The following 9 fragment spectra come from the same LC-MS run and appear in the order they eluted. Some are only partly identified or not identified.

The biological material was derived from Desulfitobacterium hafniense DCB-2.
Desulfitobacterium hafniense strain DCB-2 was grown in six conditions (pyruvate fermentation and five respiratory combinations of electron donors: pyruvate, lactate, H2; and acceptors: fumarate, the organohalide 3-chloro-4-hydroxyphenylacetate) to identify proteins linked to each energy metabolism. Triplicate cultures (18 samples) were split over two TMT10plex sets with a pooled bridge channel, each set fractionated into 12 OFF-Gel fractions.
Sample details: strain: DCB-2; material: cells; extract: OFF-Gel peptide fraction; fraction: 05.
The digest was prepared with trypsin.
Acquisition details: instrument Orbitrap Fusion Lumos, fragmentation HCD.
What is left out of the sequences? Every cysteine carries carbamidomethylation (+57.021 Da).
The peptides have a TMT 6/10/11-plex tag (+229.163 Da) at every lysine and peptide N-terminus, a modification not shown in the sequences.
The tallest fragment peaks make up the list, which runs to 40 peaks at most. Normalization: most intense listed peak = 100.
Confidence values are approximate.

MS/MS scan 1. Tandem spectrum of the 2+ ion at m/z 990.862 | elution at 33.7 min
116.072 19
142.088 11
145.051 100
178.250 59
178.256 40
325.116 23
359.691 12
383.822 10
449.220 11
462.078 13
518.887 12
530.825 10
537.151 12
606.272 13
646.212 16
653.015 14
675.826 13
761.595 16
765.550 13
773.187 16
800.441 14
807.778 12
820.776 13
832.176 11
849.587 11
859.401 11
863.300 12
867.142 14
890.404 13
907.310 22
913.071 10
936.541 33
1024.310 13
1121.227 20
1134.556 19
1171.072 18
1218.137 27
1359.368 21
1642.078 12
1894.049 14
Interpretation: not identified

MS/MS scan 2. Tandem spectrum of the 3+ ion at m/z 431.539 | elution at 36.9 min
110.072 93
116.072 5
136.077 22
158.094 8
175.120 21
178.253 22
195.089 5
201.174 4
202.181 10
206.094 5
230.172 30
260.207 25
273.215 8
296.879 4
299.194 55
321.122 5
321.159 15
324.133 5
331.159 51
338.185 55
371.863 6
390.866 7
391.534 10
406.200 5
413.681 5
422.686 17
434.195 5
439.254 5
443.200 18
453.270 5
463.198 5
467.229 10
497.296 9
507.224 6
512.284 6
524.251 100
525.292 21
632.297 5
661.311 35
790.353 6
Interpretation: none found

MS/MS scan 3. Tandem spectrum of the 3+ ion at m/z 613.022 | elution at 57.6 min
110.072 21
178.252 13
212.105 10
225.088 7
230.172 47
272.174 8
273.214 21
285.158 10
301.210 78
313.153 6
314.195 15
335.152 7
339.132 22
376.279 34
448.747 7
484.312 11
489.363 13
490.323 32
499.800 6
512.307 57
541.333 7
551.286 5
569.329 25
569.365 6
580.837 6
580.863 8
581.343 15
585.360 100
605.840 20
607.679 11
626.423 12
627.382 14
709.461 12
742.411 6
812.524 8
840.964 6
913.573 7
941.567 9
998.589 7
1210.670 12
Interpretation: unidentified

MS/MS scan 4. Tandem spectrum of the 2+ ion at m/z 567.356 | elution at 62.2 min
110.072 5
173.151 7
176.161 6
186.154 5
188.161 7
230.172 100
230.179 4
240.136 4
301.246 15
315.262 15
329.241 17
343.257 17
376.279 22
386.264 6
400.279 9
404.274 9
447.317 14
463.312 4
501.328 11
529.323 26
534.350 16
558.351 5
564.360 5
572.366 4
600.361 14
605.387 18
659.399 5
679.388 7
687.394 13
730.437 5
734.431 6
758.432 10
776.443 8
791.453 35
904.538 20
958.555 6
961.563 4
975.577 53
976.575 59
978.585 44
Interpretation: LGEASAK
Assignment confidence: probable
Molecular formula: C44[13C]8H90N10[15N]2O15
Explained intensity: 54%
Taxon: Desulfitobacterium hafniense
Stretches of unproven order: none
Matched peaks: tag ion = 230.172; a1 = 315.262; b1 = 343.257; y1 = 376.279; b2 = 400.279; y2 = 447.317; a3 = 501.328; b3 = 529.323; y3 = 534.350; prec-18^2 = 558.351; a4 = 572.366; b4 = 600.361; y4 = 605.387; a5 = 659.399; b5 = 687.394; a6 = 730.437; y5 = 734.431; b6 = 758.432; y6 = 791.453

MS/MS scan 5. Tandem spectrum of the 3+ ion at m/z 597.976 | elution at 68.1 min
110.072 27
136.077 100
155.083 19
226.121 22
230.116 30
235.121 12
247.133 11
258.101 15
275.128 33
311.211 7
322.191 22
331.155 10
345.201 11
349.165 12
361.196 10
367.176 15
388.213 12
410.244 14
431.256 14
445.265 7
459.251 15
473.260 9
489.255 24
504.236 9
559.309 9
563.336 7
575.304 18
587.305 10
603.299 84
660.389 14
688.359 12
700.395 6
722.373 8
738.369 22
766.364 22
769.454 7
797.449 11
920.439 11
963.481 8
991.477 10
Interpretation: none found

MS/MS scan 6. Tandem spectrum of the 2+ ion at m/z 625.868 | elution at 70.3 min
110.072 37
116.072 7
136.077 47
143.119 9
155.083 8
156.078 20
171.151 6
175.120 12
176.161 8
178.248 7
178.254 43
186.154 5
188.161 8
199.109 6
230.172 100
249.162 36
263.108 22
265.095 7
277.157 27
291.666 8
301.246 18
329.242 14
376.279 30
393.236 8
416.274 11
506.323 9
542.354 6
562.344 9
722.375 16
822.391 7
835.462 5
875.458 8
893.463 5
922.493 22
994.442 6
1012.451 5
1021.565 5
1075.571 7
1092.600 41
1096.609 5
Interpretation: VSLCGEK
Assignment confidence: favoured
Matched peaks: tag ion = 230.172; a1 = 301.246; b1 = 329.242; y1 = 376.279; b2 = 416.274; y3 = 562.344; y4 = 722.375; y5 = 835.462; b6 = 875.458; y6 = 922.493

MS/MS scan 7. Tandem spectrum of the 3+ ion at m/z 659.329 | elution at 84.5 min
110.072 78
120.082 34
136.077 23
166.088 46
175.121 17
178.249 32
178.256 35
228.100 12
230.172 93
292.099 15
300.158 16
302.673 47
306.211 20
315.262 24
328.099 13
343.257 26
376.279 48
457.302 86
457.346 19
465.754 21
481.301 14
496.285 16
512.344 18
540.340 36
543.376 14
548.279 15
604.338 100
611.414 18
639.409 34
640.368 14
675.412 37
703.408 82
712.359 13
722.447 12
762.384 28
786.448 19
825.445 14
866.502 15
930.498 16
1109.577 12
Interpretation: unassigned

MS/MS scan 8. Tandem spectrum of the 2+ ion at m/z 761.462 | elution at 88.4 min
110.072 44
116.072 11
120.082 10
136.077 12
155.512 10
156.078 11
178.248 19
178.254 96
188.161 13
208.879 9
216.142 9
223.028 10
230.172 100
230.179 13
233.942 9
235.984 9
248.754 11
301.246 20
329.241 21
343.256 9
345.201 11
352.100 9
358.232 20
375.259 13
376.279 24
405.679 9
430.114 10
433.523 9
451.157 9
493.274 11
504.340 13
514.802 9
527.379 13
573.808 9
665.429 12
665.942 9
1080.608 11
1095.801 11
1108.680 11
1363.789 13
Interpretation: no reliable match

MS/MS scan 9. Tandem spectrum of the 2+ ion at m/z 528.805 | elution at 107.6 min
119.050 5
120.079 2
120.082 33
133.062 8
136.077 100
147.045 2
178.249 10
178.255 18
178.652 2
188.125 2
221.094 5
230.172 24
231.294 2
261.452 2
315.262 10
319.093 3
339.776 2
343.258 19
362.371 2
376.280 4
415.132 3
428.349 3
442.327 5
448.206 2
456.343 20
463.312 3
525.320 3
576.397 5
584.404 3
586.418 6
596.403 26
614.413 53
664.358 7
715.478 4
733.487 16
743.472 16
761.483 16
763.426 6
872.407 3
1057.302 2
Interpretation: IIASFYGG
Assignment confidence: favoured
Matched peaks: imm F = 120.082; y2 = 133.062; imm Y = 136.077; internal-YG = 221.094; tag ion = 230.172; a1 = 315.262; b1 = 343.258; a2 = 428.349; b2 = 456.343; a4 = 586.418; b4-18 = 596.403; b4 = 614.413; a5 = 733.487; b5-18 = 743.472; b5 = 761.483